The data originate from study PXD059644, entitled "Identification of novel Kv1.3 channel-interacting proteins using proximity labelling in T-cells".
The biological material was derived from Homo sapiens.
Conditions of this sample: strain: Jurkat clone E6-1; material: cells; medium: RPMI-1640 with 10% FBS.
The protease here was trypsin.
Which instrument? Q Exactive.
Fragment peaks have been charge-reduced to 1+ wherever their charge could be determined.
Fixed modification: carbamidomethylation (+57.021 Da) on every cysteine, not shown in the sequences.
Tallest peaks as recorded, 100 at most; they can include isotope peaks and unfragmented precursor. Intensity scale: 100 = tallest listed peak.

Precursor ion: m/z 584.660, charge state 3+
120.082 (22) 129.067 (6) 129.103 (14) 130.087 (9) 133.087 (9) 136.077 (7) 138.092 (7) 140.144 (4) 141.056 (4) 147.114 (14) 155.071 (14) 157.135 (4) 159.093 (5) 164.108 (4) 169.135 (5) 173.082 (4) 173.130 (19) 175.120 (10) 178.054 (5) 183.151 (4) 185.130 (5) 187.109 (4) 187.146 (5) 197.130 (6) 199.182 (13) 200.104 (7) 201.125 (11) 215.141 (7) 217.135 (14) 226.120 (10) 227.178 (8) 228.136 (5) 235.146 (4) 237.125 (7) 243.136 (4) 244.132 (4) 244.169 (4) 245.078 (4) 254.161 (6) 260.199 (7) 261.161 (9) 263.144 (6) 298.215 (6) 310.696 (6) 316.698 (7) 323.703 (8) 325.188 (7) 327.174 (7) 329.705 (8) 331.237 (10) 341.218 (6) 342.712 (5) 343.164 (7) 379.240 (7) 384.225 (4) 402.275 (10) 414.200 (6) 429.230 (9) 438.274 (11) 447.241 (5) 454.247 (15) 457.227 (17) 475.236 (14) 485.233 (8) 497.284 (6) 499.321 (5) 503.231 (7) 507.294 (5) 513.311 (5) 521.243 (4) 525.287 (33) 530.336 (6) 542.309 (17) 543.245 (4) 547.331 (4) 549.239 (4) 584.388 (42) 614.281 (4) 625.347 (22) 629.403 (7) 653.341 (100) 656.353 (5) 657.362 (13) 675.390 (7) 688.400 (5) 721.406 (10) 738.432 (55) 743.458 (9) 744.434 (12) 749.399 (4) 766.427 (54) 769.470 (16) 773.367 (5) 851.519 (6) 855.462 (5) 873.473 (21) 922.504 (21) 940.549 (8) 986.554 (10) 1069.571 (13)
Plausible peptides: {"RPEAAQLLEDVQAALK": 0.99}
Molecular formula: C76H130N22O25
Taxon: Homo sapiens
Matched peaks: 147.114: y1, 260.199: y2, 331.237: y3, 402.275: y4, 530.336: y5, 629.403: y6, 744.434: y7, 873.473: y8, 986.554: y9, 254.161: b2, 454.247: b4, 525.287: b5, 263.144: b5²⁺, 653.341: b6, 327.174: b6²⁺, 766.427: b7, 129.103: y1-H2O, 130.087: y1-NH3, 513.311: y5-NH3, 855.462: y8-H2O, 749.399: b7-NH3, 497.284: a5, 625.347: a6, 738.432: a7, 343.164: int DVQ, 384.225: int AAQL, 414.200: int DVQA